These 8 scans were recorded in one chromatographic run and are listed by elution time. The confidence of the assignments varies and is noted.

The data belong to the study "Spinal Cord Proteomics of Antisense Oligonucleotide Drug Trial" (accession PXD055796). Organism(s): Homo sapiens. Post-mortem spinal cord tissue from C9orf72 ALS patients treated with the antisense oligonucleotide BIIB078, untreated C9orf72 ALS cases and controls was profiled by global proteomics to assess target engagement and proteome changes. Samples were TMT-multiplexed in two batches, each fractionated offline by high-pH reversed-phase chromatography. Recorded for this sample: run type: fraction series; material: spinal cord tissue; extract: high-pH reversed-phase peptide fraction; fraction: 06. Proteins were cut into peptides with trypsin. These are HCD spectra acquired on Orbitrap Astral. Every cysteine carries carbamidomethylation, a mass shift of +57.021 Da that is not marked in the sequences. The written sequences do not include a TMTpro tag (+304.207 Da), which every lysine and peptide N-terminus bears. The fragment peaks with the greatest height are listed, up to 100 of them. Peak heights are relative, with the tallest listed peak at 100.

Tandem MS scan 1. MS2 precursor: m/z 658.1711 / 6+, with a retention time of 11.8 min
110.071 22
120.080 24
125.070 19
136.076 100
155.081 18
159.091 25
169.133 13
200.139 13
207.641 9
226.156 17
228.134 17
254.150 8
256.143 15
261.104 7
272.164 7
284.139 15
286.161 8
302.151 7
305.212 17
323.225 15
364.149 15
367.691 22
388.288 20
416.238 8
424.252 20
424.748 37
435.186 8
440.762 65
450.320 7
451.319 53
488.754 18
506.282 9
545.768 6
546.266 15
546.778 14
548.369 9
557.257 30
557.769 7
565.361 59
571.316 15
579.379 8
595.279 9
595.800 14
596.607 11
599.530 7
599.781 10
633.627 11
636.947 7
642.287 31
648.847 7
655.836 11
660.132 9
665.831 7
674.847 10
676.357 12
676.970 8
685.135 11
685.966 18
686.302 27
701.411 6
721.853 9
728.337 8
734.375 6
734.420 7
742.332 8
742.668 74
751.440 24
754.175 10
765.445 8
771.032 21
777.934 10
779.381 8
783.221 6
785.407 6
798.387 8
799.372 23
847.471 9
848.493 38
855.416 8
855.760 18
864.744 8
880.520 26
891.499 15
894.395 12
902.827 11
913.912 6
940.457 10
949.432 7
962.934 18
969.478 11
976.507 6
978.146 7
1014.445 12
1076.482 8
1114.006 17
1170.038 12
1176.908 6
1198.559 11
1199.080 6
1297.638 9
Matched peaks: 110.07 [imm. H], 136.08 [imm. Y], 155.08 [int GP], 159.09 [imm. W], 200.14 [int LN-CO], 228.13 [int LN], 254.15 [int GPV], 256.14 [int PW-CO], 284.14 [int PW], 286.16 [b2++], 302.15 [int MIG], 305.21 [tag ion], 367.69 [b3++], 416.24 [y4-NH3++], 424.25 [int PVLN], 424.75 [y4++], 451.32 [y1], 488.75 [b5++], 506.28 [y5++], 546.27 [b6++], 565.36 [y2], 571.32 [b2], 595.80 [b7++], 596.61 [b12+++], 642.29 [b13+++], 685.97 [b14+++], 686.30 [b14+++ 13C], 734.38 [b3], 734.42 [y3-NH3], 742.67 [b16+++], 751.44 [y3], 799.37 [b18+++], 847.47 [b4], 848.49 [y4], 864.74 [b20+++], 894.40 [b12++], 940.46 [b22+++], 962.93 [b13++], 976.51 [b5], 978.15 [b23+++], 1076.48 [b15-NH3++], 1170.04 [b17++], 1198.56 [b18++]
Proposed peptide: HEYIEDVGECHNHMIGIGPVLNIYPWNK as its M+1 isotope
Conf.: secure, 98%
Elemental formula: C166[13C]14H270N42[15N]4O49S2 | Bond coverage: 19 of 27 | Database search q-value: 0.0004

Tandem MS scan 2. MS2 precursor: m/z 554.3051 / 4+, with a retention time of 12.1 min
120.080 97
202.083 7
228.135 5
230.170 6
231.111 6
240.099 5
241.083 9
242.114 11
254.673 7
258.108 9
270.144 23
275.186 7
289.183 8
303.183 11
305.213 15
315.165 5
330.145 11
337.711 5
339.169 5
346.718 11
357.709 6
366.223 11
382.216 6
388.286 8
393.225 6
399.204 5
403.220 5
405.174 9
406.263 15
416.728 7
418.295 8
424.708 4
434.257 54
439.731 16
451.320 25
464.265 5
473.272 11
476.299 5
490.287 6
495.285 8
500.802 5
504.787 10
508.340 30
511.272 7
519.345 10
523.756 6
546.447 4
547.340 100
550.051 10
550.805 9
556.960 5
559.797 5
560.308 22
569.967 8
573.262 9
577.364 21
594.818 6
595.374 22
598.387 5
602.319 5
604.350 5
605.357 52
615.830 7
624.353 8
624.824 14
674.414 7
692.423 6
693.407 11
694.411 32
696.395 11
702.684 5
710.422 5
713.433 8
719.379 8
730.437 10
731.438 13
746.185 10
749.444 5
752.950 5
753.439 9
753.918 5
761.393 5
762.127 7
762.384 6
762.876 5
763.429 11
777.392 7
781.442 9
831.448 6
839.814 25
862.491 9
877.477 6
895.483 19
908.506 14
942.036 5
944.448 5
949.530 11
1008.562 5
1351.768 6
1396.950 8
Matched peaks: none made
Proposed peptide: unassigned

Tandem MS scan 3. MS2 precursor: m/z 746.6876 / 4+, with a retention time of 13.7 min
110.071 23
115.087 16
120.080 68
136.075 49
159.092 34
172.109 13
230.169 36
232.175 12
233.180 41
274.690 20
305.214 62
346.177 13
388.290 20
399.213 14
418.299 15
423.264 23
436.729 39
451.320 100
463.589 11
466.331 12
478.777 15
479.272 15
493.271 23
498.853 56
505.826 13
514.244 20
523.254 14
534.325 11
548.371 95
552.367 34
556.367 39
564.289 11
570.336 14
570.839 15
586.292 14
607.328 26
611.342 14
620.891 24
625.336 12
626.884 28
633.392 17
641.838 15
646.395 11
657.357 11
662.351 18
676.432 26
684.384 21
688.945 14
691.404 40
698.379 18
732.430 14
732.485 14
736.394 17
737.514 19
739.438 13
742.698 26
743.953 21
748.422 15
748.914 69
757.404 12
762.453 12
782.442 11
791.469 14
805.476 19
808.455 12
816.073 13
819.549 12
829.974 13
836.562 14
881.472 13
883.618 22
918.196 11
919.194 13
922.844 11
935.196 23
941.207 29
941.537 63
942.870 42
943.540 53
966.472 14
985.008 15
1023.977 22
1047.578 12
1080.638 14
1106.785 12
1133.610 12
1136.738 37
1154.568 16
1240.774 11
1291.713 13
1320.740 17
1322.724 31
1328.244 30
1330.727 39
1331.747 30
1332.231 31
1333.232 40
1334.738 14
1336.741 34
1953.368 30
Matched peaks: 120.08 [imm. F], 305.21 [tag ion], 451.32 [y1], 498.85 [y3++], 505.83 [b3++], 556.37 [y4++], 570.34 [b4++], 570.84 [b4++ 13C], 620.89 [y5++], 626.88 [b5++], 691.40 [b6++], 737.51 [b1], 743.95 [y7++], 748.91 [b7++], 883.62 [y2], 985.01 [b11-H2O++], 1240.77 [y5]
Proposed peptide: KLCELEDFVEDLKK as its M+1 isotope
Conf.: secure, 99%
Elemental formula: C110[13C]28H228N22[15N]8O38S | Bond coverage: 11 of 13 | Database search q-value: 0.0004

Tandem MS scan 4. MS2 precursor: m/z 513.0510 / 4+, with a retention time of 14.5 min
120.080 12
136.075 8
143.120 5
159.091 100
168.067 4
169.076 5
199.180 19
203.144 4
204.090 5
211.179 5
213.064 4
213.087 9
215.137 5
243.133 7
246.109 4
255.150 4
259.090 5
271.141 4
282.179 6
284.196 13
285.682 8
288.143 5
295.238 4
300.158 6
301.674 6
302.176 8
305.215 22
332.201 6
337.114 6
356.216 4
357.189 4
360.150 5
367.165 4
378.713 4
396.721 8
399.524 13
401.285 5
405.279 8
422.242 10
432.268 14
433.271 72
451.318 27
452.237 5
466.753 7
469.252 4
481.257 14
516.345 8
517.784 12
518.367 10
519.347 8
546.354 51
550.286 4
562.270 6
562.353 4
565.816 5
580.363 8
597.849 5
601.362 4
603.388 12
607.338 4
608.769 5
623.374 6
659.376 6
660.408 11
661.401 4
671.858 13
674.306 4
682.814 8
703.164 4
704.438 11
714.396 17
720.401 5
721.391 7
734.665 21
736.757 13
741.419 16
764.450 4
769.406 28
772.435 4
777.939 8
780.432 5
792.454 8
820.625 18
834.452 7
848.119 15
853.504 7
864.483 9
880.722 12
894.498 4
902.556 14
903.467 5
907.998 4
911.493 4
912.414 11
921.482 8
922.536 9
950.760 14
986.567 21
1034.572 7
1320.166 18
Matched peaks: 159.09 [imm. W], 284.20 [int GLL], 305.22 [tag ion], 332.20 [y3++], 356.22 [int LIE], 357.19 [int LWG], 396.72 [y4++], 405.28 [a1], 433.27 [b1], 451.32 [y1], 452.24 [y5-H2O++], 517.78 [y6++], 518.37 [a2], 546.35 [b2], 562.35 [y2-H2O], 565.82 [y7-NH3++], 580.36 [y2], 659.38 [y9++], 704.44 [a3], 772.44 [b4-NH3], 792.45 [y4], 902.56 [b5], 903.47 [y5-H2O], 921.48 [y5], 1034.57 [y6]
Proposed peptide: QLWGLLIEET(-h2o)EK
Conf.: favoured, 80%
Not ruled out: QLWGLLIEE(-h2o)TEK - outside chance, 5%
The doubt is over which residue is modified.

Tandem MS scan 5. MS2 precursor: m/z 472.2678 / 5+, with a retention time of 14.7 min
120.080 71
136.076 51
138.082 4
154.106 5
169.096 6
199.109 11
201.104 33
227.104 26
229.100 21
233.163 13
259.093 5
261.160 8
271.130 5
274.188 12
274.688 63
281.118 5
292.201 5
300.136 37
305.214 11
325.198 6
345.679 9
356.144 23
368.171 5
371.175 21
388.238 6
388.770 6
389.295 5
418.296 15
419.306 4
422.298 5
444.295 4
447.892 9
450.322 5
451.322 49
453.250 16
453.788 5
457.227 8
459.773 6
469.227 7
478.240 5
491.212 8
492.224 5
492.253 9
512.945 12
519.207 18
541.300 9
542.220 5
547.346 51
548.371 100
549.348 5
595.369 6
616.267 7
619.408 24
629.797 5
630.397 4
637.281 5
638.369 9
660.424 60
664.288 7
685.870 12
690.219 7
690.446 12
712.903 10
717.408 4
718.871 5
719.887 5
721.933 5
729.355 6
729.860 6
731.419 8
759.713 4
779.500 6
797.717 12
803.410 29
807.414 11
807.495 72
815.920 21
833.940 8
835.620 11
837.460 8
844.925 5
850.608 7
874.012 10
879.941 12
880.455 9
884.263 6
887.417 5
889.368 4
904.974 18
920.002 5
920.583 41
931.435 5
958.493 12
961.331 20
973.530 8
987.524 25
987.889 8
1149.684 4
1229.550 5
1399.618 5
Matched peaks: 120.08 [imm. F], 136.08 [imm. Y], 169.10 [int AP], 199.11 [int PE-CO], 201.10 [int PM-CO], 227.10 [int PE], 229.10 [int PM], 233.16 [int LF-CO], 259.09 [int EE], 261.16 [int LF], 274.69 [y2++], 300.14 [int PMA], 305.21 [tag ion], 356.14 [int PEE], 371.18 [int PMAA], 418.30 [b1], 451.32 [y1], 459.77 [y6++], 469.23 [int LPEE], 519.21 [int PEEY], 541.30 [y7++], 547.35 [b2], 548.37 [y2], 619.41 [y3], 660.42 [b3], 690.45 [y4], 718.87 [y10++], 779.50 [a4], 807.50 [b4], 920.58 [b5]
Proposed peptide: LELFLPEEYPMAAPK as its M+1 isotope
Conf.: secure, 99%
Elemental formula: C99[13C]14H176N18[15N]4O29S | Bond coverage: 11 of 14 | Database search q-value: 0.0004

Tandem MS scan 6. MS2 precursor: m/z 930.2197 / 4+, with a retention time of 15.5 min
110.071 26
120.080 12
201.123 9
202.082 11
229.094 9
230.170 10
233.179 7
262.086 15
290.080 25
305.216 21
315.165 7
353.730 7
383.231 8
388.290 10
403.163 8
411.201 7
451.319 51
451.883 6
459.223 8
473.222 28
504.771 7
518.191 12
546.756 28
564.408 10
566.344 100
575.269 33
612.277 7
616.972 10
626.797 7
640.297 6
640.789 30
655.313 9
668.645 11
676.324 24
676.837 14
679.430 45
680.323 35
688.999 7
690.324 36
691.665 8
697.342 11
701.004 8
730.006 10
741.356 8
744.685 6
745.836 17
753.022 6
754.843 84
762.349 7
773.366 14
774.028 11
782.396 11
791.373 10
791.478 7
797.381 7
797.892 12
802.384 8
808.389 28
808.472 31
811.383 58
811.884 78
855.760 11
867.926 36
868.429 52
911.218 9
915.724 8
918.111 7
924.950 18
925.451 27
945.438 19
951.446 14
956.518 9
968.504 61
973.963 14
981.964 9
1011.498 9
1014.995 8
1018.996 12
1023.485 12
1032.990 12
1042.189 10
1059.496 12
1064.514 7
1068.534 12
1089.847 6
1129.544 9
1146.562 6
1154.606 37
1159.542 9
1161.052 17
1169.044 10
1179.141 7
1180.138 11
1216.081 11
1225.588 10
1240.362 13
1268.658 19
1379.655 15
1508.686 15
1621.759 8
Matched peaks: 110.07 [imm. H], 120.08 [imm. F], 201.12 [int SL], 202.08 [int NS], 229.09 [int NN], 262.09 [int CE-CO], 290.08 [int CE], 305.22 [tag ion], 315.17 [int NSL], 403.16 [int CEI], 451.32 [y1], 473.22 [b5++], 518.19 [int CEID], 546.76 [b6++], 566.34 [y2], 575.27 [b7++], 640.79 [b8++], 679.43 [y3], 680.32 [b3], 690.32 [b9++], 745.84 [b10-H2O++], 754.84 [b10++], 802.38 [b11-H2O++], 808.39 [b4], 808.47 [y4], 811.38 [b11++], 811.88 [b11++ 13C], 867.93 [b12++], 868.43 [b12++ 13C], 924.95 [b13++], 925.45 [parent-NH3++++], 945.44 [b5], 968.50 [y5], 981.96 [b14++], 1023.49 [b15-H2O++], 1059.50 [b16-NH3++], 1154.61 [y7], 1159.54 [b18-H2O++], 1216.08 [b19-H2O++], 1379.66 [b9], 1508.69 [b10], 1621.76 [b11]
Proposed peptide: EMDQHFGMVELLNNTANSLLSVCEIDK as its M+2 isotope
Conf.: uncertain, 45%
Not ruled out: EMDQHFGMVELLNN(deam)TANSLLSVCEIDK as its M+1 isotope - outside chance, 25%; EMDQHFGMVELLNNTAN(deam)SLLSVCEIDK as its M+1 isotope - outside chance, 20%; EMDQHFGMVELLN(deam)NTANSLLSVCEIDK as its M+1 isotope - outside chance, 10%
The extra dalton could be deamidation or an isotope peak.

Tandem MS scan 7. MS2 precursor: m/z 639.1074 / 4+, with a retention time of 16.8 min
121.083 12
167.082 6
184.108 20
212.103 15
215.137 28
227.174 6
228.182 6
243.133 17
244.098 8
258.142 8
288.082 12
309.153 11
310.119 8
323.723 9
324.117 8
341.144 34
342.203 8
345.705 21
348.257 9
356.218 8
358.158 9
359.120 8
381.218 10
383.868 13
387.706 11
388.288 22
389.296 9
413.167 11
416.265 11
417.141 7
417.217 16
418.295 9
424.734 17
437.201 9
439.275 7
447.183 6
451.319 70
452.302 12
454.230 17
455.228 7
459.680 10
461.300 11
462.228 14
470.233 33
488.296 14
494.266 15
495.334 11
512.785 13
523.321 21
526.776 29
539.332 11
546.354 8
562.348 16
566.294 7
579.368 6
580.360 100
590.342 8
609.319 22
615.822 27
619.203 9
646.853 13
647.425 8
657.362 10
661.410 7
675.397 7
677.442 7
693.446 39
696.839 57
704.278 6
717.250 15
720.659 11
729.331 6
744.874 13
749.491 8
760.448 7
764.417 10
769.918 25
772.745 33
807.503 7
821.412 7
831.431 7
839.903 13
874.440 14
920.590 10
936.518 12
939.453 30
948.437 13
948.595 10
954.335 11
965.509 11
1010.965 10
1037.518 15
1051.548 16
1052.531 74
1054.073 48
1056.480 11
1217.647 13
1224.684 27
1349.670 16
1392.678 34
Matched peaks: 341.14 [int PNE], 348.26 [a1], 356.22 [int ELI], 417.14 [int M(ox)T(-h2o)AD], 451.32 [y1], 454.23 [int LPNE], 523.32 [b2], 562.35 [y2-H2O], 580.36 [y2], 693.45 [y3], 939.45 [b6], 1052.53 [b7], 1392.68 [b10]
Proposed peptide: AFM(ox)T(-h2o)ADLPNELIELLEK
Conf.: outside chance, 25%
Not ruled out: AFM(ox)TAD(-h2o)LPNELIELLEK - outside chance, 15%
The doubt is over which residue is modified.

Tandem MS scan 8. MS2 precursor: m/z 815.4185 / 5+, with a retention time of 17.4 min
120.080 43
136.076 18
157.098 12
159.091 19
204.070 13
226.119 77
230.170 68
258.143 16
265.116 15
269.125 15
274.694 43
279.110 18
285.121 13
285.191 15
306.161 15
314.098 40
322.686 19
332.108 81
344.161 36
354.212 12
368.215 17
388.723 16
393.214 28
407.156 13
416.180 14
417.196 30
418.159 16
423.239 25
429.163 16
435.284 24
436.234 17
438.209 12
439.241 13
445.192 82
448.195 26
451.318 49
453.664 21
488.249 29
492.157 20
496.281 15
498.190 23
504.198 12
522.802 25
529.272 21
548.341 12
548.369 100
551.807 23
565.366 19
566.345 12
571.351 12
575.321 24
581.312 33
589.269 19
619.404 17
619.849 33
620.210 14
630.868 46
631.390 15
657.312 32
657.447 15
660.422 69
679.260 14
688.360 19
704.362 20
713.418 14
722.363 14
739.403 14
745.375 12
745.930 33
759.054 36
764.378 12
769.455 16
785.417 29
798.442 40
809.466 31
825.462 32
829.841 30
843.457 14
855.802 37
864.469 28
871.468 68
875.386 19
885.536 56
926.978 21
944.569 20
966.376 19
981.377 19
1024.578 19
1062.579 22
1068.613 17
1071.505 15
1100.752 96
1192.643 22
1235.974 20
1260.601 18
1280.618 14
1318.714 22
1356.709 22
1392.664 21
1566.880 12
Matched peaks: 136.08 [imm. Y], 436.23 [y4++], 451.32 [y1], 660.42 [b3], 871.47 [y4], 885.54 [b5]
Proposed peptide: LELPQYTSSDSDVESPYTLIDSLVLMPYCK as its M+1 isotope
Conf.: uncertain, 60%